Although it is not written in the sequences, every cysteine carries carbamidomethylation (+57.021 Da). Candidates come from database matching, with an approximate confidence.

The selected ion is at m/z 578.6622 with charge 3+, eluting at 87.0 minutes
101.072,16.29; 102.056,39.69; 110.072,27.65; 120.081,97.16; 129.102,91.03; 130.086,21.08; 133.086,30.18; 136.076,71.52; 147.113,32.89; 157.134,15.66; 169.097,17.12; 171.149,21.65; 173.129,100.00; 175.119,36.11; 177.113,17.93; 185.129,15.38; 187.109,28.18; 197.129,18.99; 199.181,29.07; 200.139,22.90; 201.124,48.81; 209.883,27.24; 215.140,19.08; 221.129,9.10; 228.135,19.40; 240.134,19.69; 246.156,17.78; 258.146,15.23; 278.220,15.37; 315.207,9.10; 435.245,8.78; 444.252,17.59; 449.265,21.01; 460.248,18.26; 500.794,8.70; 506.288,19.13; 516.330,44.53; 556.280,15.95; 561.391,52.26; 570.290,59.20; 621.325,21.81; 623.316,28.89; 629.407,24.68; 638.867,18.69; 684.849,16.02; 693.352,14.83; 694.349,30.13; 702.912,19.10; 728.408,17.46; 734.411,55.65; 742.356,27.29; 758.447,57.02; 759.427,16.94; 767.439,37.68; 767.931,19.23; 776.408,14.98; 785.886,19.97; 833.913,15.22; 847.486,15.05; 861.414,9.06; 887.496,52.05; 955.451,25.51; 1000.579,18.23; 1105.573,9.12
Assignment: SLEKYIIEELNVRK
P(correct): 99%
Close rivals: none in contention
Elemental formula: C78H132N20O24
Matched intensity: 46%
Bonds covered: 10 of 13
Protein: Isoleucine--tRNA ligase, cytoplasmic (IARS1, P41252)
Explained peaks:
147.113 → y1 +K
516.330 → y4 +NVR
629.407 → y5 +L
315.207 → y5²⁺
758.447 → y6 +E
887.496 → y7 +E
444.252 → y7²⁺
1000.579 → y8 +I
500.794 → y8²⁺
638.867 → y10²⁺ +YI
702.912 → y11²⁺ +K
767.439 → y12²⁺ +E
201.124 → b2 +SL
621.325 → b5 +EKY
734.411 → b6 +I
847.486 → b7 +I
1105.573 → b9 +EE
129.102 → y1-H2O
130.086 → y1-NH3
435.245 → y7-H2O²⁺
173.129 → a2
102.056 → immonium E
136.076 → immonium Y

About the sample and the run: Taxonomy: Homo sapiens. Recorded for this sample: material: cultured breast cancer cells. The enzyme used for digestion was trypsin. Fragmented using HCD.